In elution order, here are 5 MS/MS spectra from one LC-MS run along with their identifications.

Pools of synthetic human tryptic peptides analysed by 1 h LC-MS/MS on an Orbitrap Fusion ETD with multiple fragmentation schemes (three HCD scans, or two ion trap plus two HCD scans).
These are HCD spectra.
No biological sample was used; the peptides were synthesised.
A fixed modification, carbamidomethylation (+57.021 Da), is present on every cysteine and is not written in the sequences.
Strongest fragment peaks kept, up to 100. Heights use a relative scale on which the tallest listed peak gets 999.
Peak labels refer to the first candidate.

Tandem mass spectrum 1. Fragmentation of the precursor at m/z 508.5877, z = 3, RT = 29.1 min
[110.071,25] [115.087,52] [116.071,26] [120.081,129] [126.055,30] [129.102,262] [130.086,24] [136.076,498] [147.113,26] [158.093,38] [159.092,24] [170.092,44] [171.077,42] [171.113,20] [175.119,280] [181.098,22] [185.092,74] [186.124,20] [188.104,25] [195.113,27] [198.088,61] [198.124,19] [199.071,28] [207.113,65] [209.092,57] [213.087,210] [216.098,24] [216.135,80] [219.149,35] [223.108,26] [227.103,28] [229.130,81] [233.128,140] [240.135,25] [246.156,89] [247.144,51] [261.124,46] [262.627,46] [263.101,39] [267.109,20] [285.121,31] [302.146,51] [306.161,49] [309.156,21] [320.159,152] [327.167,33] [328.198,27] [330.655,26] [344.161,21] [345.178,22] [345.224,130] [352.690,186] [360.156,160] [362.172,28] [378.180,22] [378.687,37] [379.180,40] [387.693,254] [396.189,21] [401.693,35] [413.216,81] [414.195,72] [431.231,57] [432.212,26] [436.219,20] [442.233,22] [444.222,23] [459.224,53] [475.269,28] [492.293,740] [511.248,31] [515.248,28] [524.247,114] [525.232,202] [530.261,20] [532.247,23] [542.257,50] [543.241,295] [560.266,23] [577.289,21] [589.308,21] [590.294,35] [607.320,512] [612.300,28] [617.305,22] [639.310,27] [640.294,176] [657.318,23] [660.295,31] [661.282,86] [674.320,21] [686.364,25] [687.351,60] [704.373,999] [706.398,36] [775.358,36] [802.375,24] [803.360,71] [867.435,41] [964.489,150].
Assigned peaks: 175.119 y1, 246.156 y2, 345.224 y3, 492.293 y4, 607.320 y5, 704.373 y6, 352.690 y6^2+, 867.435 y7, 964.489 y8, 216.098 b2, 560.266 b5, 657.318 b6, 459.224 b8^2+, 158.093 y1-NH3, 229.130 y2-NH3, 328.198 y3-NH3, 475.269 y4-NH3, 589.308 y5-H2O, 590.294 y5-NH3, 686.364 y6-H2O, 687.351 y6-NH3, 198.088 b2-H2O, 199.071 b2-NH3, 285.121 b3-H2O, 413.216 b4-H2O, 414.195 b4-NH3, 207.113 b4-H2O^2+, 542.257 b5-H2O, 543.241 b5-NH3, 639.310 b6-H2O, 640.294 b6-NH3, 320.159 b6-H2O^2+, 802.375 b7-H2O, 803.360 b7-NH3, 401.693 b7-H2O^2+, 188.104 a2, 171.113 int VA, 185.092 int PD-CO, 198.124 int SK-H2O, 209.092 int EP-H2O, 213.087 int PD, 216.135 int SK, 219.149 int FV-CO, 227.103 int EP, 233.128 int PY-CO, 247.144 int FV, 261.124 int PY, 263.101 int DF, 327.167 int SKE-H2O, 345.178 int SKE, 360.156 int PDF, 362.172 int DFV, 432.212 int SSKE, 442.233 int SKEP, 530.261 int PDFVA, 120.081 immonium F, 136.076 immonium Y
Candidates:
1) QSSKEPYPDFVAR [99%]
Explained intensity: 76%
Cleavages seen: 9 of 12

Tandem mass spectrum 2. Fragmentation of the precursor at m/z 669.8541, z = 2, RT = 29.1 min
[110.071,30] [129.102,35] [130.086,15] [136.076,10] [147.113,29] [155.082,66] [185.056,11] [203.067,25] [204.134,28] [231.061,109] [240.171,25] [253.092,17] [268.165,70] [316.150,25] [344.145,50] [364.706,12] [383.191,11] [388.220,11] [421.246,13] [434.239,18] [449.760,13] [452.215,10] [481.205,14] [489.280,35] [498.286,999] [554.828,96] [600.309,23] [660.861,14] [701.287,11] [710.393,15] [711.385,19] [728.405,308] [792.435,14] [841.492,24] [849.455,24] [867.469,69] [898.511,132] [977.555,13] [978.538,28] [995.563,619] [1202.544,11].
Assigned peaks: 147.113 y1, 204.134 y2, 388.220 y4, 728.405 y7, 364.706 y7^2+, 841.492 y8, 421.246 y8^2+, 898.511 y9, 449.760 y9^2+, 995.563 y10, 498.286 y10^2+, 554.828 y11^2+, 231.061 b2, 344.145 b3, 129.102 y1-H2O, 130.086 y1-NH3, 710.393 y7-H2O, 711.385 y7-NH3, 977.555 y10-H2O, 978.538 y10-NH3, 489.280 y10-H2O^2+, 203.067 a2, 316.150 a3, 155.082 int PG, 268.165 int IPG, 383.191 int DIPG
Candidates:
1) DDIPGLPRSPSGK [99%]
Explained intensity: 90%
Cleavages seen: 8 of 12

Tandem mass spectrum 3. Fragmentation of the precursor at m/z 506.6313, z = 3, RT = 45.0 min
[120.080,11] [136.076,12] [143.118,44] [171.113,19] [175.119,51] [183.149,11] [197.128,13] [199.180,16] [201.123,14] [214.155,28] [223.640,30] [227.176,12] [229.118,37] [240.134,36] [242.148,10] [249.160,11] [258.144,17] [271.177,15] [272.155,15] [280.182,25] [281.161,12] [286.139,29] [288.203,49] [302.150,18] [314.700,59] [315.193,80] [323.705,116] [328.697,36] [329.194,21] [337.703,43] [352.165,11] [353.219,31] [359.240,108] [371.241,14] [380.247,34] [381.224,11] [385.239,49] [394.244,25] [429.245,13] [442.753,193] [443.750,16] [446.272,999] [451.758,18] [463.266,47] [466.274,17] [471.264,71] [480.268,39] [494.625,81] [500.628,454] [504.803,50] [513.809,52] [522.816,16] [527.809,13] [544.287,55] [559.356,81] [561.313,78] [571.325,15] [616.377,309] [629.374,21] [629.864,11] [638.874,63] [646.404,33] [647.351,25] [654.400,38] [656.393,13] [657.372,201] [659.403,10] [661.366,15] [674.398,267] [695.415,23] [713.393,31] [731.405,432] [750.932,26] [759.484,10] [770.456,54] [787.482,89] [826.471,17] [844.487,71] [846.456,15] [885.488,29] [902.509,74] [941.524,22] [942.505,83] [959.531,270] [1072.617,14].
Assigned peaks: 175.119 y1, 288.203 y2, 359.240 y3, 446.272 y4, 223.640 y4^2+, 559.356 y5, 280.182 y5^2+, 616.377 y6, 731.405 y7, 844.487 y8, 638.874 y11^2+, 695.415 y12^2+, 242.148 b2, 561.313 b4, 281.161 b4^2+, 674.398 b5, 337.703 b5^2+, 787.482 b6, 394.244 b6^2+, 902.509 b7, 451.758 b7^2+, 959.531 b8, 480.268 b8^2+, 1072.617 b9, 271.177 y2-NH3, 429.245 y4-NH3, 713.393 y7-H2O, 826.471 y8-H2O, 629.864 y11-H2O^2+, 381.224 b3-NH3, 544.287 b4-NH3, 272.155 b4-H2O^2+, 656.393 b5-H2O, 657.372 b5-NH3, 328.697 b5-H2O^2+, 770.456 b6-NH3, 385.239 b6-H2O^2+, 885.488 b7-NH3, 442.753 b7-H2O^2+, 941.524 b8-H2O, 942.505 b8-NH3, 471.264 b8-H2O^2+, 527.809 b9-H2O^2+, 571.325 b10-H2O^2+, 214.155 a2, 646.404 a5, 759.484 a6, 500.628 prec-H2O^3+, 143.118 int GI-CO, 171.113 int GI, 199.180 int IL-CO, 201.123 int IS, 227.176 int IL, 229.118 int LD, 240.134 int GIS-H2O, 258.144 int GIS, 286.139 int LDG, 136.076 immonium Y
Candidates:
1) QIRYILDGISALR [99%]
Explained intensity: 85%
Cleavages seen: 11 of 12

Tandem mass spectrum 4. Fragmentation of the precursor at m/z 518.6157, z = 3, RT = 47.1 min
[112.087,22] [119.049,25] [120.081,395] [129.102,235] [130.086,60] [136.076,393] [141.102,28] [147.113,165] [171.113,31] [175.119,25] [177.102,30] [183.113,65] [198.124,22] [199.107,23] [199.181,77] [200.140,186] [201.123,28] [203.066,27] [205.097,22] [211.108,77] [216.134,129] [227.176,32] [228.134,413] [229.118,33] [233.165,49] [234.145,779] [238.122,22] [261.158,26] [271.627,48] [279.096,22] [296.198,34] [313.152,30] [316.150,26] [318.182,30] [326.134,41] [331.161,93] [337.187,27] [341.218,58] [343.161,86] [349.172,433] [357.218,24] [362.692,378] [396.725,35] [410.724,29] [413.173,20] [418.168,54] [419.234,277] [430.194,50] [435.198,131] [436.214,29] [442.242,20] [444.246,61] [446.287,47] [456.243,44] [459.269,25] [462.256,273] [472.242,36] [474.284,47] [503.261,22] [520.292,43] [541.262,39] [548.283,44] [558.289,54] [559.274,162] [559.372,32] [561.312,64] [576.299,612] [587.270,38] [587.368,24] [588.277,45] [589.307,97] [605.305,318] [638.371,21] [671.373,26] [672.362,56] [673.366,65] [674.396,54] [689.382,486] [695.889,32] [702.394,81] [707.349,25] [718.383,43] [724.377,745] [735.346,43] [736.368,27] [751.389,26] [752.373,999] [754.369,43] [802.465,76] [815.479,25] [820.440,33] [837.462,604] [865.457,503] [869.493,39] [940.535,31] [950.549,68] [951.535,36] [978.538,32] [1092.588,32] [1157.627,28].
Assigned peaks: 147.113 y1, 234.145 y2, 349.172 y3, 462.256 y4, 576.299 y5, 689.382 y6, 802.465 y7, 638.371 y11^2+, 695.889 y12^2+, 279.096 b2, 435.198 b3, 548.283 b4, 605.305 b5, 752.373 b6, 865.457 b7, 978.538 b8, 1092.588 b9, 129.102 y1-H2O, 130.086 y1-NH3, 216.134 y2-H2O, 331.161 y3-H2O, 444.246 y4-H2O, 558.289 y5-H2O, 559.274 y5-NH3, 671.373 y6-H2O, 672.362 y6-NH3, 418.168 b3-NH3, 588.277 b5-NH3, 735.346 b6-NH3, 520.292 a4, 724.377 a6, 837.462 a7, 950.549 a8, 171.113 int LG, 177.102 int GF-CO, 199.181 int LL-CO, 200.140 int LN-CO, 201.123 int LD-CO, 203.066 int DS, 205.097 int GF, 227.176 int LL, 228.134 int LN, 229.118 int LD, 233.165 int FL-CO, 261.158 int FL, 316.150 int LDS, 318.182 int LGF, 341.218 int LLN, 343.161 int NLD, 430.194 int NLDS, 442.242 int DRLG, 456.243 int LNLD, 474.284 int RLGF, 112.087 immonium R-NH3, 120.081 immonium F, 136.076 immonium Y
Candidates:
1) YDRLGFLLNLDSK [99%]
Explained intensity: 81%
Cleavages seen: 12 of 12

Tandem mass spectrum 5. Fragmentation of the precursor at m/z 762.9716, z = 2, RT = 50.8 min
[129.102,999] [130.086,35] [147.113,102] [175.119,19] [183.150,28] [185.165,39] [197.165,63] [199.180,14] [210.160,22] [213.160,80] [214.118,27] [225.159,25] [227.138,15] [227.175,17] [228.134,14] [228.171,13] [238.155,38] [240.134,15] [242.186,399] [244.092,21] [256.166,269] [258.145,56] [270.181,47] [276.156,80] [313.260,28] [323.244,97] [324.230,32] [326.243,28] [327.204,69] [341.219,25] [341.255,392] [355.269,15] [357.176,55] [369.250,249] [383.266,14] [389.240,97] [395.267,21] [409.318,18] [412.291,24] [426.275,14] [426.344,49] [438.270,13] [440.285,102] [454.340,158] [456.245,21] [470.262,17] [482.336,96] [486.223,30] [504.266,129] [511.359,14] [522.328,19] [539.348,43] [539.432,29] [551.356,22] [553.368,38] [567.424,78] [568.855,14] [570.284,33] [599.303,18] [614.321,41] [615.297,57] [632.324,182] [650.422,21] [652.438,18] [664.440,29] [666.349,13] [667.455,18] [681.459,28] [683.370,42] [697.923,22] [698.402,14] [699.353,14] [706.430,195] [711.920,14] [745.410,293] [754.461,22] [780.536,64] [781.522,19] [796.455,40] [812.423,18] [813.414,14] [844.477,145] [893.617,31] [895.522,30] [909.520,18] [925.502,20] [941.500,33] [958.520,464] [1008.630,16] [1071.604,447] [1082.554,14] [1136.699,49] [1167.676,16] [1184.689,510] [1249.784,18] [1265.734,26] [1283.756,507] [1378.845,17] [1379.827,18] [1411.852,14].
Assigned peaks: 147.113 y1, 276.156 y2, 389.240 y3, 504.266 y4, 632.324 y5, 745.410 y6, 844.477 y7, 958.520 y8, 1071.604 y9, 1184.689 y10, 1283.756 y11, 1411.852 y12, 706.430 y12^2+, 242.186 b2, 341.255 b3, 454.340 b4, 567.424 b5, 780.536 b7, 893.617 b8, 1136.699 b10, 568.855 b10^2+, 1249.784 b11, 129.102 y1-H2O, 130.086 y1-NH3, 258.145 y2-H2O, 615.297 y5-NH3, 941.500 y8-NH3, 697.923 y12-NH3^2+, 225.159 b2-NH3, 323.244 b3-H2O, 324.230 b3-NH3, 664.440 b6-NH3, 313.260 a3, 426.344 a4, 539.432 a5, 754.461 prec-NH3^2+, 185.165 int VL-CO, 199.180 int LL-CO, 213.160 int VL, 214.118 int NV, 227.175 int LL, 228.134 int LN, 228.171 int KV, 244.092 int QD, 326.243 int VLL, 327.204 int LNV, 341.219 int LLN, 357.176 int IQD, 440.285 int VLLN, 456.245 int VIQD, 470.262 int IQDL, 486.223 int QDLE
Candidates:
1) IKVLLNVIQDLEK [99%]
Explained intensity: 80%
Cleavages seen: 12 of 12